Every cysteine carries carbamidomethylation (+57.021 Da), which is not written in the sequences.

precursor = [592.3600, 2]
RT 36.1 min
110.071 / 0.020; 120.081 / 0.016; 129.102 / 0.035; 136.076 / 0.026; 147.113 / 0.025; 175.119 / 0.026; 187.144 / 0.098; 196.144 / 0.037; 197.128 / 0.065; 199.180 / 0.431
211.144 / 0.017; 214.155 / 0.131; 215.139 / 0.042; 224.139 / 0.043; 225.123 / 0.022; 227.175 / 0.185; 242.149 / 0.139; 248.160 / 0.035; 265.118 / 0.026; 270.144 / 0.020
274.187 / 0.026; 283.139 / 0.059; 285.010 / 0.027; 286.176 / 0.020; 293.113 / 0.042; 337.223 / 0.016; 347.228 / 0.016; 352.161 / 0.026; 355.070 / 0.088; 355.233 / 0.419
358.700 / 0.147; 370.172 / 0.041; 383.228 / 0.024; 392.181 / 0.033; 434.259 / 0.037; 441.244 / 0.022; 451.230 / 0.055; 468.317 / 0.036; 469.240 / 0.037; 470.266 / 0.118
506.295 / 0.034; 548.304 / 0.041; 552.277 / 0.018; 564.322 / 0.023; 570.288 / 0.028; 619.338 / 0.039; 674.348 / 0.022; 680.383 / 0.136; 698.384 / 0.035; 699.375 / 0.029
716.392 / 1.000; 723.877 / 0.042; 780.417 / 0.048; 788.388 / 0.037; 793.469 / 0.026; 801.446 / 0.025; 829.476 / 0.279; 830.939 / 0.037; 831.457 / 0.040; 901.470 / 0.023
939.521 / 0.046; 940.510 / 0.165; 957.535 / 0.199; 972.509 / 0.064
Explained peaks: 147.113: y1 +K, 248.160: y2 +T, 347.228: y3 +V, 434.259: y4 +S, 548.304: y5 +N, 619.338: y6 +A, 716.392: y7 +P, 358.700: y7(2+), 829.476: y8 +L, 957.535: y9 +Q, 227.175: b2 +LI, 355.233: b3 +Q, 468.317: b4 +L, 129.102: y1-H2O, 698.384: y7-H2O, 939.521: y9-H2O, 940.510: y9-NH3, 470.266: y9-H2O(2+), 337.223: b3-H2O, 199.180: a2, 211.144: internal LP, 214.155: internal IQ-CO, 242.149: internal IQ, 283.139: internal PAN, 370.172: internal PANS, 469.240: internal PANSV, 570.288: internal PANSVT
Ranking:
  LIQLPANSVTK (strong)
Elemental formula: C53H94N14O16; Theoretical neutral mass: 1182.6972 Da; Precursor mass error: +6.9 ppm; Intensity explained: 73%; Cleavages seen: 9 of 10; Protein: GPI-anchor transamidase component PIGT (PIGT, Q969N2); Order taken from the database: none

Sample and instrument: The sample was obtained from Homo sapiens. For these spectra the fragmentation method was HCD.